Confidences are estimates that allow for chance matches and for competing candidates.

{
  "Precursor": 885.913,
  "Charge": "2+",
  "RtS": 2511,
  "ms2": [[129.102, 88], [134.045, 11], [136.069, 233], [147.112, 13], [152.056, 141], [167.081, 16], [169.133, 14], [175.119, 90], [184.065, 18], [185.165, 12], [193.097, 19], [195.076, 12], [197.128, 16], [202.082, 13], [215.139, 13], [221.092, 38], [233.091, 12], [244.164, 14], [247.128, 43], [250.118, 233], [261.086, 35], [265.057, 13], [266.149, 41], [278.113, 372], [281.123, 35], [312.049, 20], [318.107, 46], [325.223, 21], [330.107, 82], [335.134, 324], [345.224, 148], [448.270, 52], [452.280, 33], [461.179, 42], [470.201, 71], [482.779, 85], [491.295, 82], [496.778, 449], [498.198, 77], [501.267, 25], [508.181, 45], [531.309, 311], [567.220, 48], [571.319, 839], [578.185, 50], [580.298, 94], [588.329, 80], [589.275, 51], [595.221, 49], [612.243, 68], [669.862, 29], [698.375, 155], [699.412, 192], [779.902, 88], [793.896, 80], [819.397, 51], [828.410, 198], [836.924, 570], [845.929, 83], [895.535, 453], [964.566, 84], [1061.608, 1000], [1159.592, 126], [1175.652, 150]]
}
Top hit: NYGYNPS(ph)PVKPEGLR - very strong, 99%
Modifications: phosphorylation on S7
Formula: C76H116N21O26P
Explained intensity: 74%
Observed mass: 1769.811 Da
Residues whose order the peaks leave open: N1-Y2, P6-S7, P8-V9, P11-E12, G13-L14
Labelled peaks:
y1 175.119
y3 345.224
y5 571.319
y6 699.412
y8 895.535
y8(2+) 448.270
y10 1159.592
y10(2+) 580.298
b2 278.113
b3 335.134
b4 498.198
b5 612.243
y9-98(2+) 482.779
y10-98 1061.608
y10-98(2+) 531.309
y11-98 1175.652
y11-98(2+) 588.329
y12-98(2+) 669.862
y13-98(2+) 698.375
y14-98(2+) 779.902
b2-17 261.086
b3-17 318.107
a2 250.118
a4 470.201
p-98(2+) 836.924
internal PV-28 169.133
internal YG-28 193.097
internal PV 197.128
internal YG 221.092
internal PS(ph) 265.057
internal PVK 325.223
internal PS(ph)PV 461.179
internal PS(ph)PVK 589.275

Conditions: Organism: Homo sapiens. Experimental condition: material: cancer cell line. Enzymatic digestion was performed using trypsin. The peptides were measured on Q Exactive Plus.